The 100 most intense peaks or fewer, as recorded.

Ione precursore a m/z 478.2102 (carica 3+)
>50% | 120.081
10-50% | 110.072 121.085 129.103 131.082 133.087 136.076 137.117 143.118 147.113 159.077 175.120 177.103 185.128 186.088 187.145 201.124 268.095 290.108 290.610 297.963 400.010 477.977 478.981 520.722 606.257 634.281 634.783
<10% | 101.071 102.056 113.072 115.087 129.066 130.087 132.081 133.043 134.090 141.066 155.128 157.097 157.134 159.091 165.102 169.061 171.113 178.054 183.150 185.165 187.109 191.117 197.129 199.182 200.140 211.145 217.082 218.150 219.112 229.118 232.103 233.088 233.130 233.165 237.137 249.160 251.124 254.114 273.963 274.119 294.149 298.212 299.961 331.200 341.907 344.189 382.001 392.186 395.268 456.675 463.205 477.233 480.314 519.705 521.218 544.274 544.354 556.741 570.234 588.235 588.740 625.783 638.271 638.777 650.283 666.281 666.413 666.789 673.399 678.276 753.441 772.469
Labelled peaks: y1+ 147.113, y2+ 294.149, y10++ 588.235, y12++ 666.281, b2+ 159.077, b7+ 678.276, y1-H2O+ 129.103, y1-NH3+ 130.087, y5-CH4SO+ 544.274, y12-CH4SO++ 634.281, b2-H2O+ 141.066, a2+ 131.082, a7+ 650.283, immonium E 102.056, immonium F 120.081, immonium F 13C 121.085, y10++ 13C 588.740, y12-CH4SO++ 13C 634.783, y12++ 13C 666.789
Candidates, best first: {"TGVAPDVFAENM[+15.9949]K, carrying a calcium ion in place of two protons (+37.947 Da) at an undetermined site": "35%"}

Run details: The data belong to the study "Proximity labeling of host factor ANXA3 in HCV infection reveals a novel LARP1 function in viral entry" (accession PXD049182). Sample details: organism: Homo sapiens; hepatitis C virus; strain: Huh7.5; material: cell lysate streptavidin pull-down; extract: biotinylated proteins, streptavidin enrichment, in-gel trypsin digest. Enzyme used for proteolysis: trypsin. The spectra come from Q Exactive, and fragmentation was by HCD.